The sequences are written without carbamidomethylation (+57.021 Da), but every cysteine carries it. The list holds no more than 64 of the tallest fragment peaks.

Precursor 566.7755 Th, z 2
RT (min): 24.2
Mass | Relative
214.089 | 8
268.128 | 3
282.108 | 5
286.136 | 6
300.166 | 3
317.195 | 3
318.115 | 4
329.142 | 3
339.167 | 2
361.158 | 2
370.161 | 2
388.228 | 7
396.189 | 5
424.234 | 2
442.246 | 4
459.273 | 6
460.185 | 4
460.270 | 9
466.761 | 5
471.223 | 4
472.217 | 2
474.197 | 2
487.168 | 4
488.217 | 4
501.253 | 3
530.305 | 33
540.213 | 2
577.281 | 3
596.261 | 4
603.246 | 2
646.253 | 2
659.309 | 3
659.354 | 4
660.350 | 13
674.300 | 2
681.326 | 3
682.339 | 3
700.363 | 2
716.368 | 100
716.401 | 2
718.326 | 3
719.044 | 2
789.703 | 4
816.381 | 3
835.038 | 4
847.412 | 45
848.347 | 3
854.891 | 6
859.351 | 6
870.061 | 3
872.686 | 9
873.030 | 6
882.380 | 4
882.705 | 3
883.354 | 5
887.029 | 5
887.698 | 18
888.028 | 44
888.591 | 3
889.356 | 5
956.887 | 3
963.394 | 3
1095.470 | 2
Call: DAVMGEAAAAAR, 99%
Molecular formula: C45H77N15O17S
Monoisotopic mass: 1131.5343 Da
Precursor mass error: +1.9 ppm
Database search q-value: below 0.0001
From protein: precorrin-2 dehydrogenase (CCNA_00024, A0A0H3C2J6)
Organism: Caulobacter vibrioides
Precursor neutral mass: 1131.536 Da
Peaks accounted for:
y8	716.368
y9	847.412
y6	530.305
y4	388.228
y5	459.273
b3	286.136
int MGE	318.115
y5-NH3	442.246
y7	659.354
b3-H2O	268.128
y3	317.195
y3-NH3	300.166
b5	474.197
b6	603.246

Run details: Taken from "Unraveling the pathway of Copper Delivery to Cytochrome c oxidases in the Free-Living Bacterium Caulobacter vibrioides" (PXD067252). This one is from Caulobacter vibrioides NA1000. Sample conditions: strain: NA1000; material: whole cells. The proteins had been digested by trypsin. Measured on timsTOF Pro.